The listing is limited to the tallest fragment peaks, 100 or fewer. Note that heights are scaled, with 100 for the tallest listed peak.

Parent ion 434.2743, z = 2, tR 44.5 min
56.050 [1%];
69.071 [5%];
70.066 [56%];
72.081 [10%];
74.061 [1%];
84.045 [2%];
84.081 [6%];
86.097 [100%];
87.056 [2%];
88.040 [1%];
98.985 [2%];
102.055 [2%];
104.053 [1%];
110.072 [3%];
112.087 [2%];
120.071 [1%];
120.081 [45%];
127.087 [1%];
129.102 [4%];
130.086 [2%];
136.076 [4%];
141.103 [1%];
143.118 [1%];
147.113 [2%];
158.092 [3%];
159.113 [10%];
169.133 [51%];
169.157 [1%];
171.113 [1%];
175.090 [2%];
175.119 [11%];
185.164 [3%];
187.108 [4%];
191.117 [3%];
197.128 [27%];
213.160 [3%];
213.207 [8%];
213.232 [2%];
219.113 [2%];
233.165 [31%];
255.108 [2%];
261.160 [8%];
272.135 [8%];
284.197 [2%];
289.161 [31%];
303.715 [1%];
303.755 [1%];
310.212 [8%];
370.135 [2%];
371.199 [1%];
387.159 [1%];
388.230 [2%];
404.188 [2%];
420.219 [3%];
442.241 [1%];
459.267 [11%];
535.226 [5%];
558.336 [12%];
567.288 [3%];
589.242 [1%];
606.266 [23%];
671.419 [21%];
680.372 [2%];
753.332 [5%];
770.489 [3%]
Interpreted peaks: 175.119: y1, 289.161: y2, 388.230: y3, 459.267: y4, 558.336: y5, 671.419: y6, 770.489: y7, 197.128: b2, 310.212: b3, 158.092: y1-NH3, 272.135: y2-NH3, 442.241: y4-NH3, 169.133: a2, 143.118: internal VA-CO, 171.113: internal VA, 185.164: internal VL-CO, 213.160: internal VL, 284.197: internal LVA, 70.066: immonium P, 72.081: immonium V, 86.097: immonium L/I, 87.056: immonium N, 112.087: immonium R-NH3
Shortlist: {"PVLVAVNR": "almost certain, 99%"}
Formula: C39H70N12O10; Monoisotopic mass: 866.5338 Da; Precursor error: +0.3 ppm; Intensity explained: 64%; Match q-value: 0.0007; Protein match: Formate--tetrahydrofolate ligase (fhs, A0A3F3H3C6); Protein positions: 374-381; Observed mass: 866.534 Da; Stretches of unproven order: none

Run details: Organism of origin: Fructobacillus tropaeoli. Sample conditions: strain: CRL 2034; material: cell-free extract; medium: MRSf; time: 24 h growth; extract: size-exclusion chromatography selenium peak fraction, trypsin digest. The proteins were cleaved with trypsin. The fragmentation method was HCD, and the measurements were made on Q Exactive HF.